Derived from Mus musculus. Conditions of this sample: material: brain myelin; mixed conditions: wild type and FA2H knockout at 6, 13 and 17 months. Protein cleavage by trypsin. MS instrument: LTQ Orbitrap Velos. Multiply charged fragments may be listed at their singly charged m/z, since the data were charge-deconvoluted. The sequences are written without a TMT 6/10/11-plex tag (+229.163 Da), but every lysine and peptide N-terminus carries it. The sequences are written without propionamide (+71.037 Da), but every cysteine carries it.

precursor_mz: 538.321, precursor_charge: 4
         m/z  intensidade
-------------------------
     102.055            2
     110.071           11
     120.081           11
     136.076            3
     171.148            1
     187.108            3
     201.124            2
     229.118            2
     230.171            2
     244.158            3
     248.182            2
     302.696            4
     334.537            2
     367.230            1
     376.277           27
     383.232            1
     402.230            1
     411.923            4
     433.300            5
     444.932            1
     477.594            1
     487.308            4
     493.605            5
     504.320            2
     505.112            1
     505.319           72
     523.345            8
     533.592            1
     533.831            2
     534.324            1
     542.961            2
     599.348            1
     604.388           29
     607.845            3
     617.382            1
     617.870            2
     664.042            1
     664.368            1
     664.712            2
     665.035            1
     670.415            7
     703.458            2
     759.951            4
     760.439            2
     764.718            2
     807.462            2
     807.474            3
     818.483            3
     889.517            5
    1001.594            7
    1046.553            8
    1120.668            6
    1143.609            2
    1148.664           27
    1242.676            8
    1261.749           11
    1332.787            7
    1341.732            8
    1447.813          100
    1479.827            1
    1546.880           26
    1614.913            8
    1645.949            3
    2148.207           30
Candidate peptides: {"HKYNFIADVVEK": "99%"}
Share of listed intensity explained: 73% | Bonds covered: 9 of 11 | Protein: Serine protease HTRA1 (Htra1, Q9R118) | Protein positions: 167-178 | Organism: Mus musculus | Precursor neutral mass: 2149.255 Da | Stretches of unproven order: K2-N4
What each peak is:
Imm-E	102.06
Imm-H	110.07
Imm-F	120.08
Imm-Y	136.08
int VE-CO	201.12
int VE	229.12
intact tag	230.17
y2-H2O++	244.16
y3++	302.70
b4+++	334.54
b1	367.23
y1	376.28
b7+++	444.93
y2-H2O	487.31
y2	505.32
y3	604.39
y4	703.46
y5	818.48
y6	889.52
b4	1001.59
a5	1120.67
b5	1148.66
b6	1261.75
b7	1332.79
b8	1447.81
b9	1546.88
b10	1645.95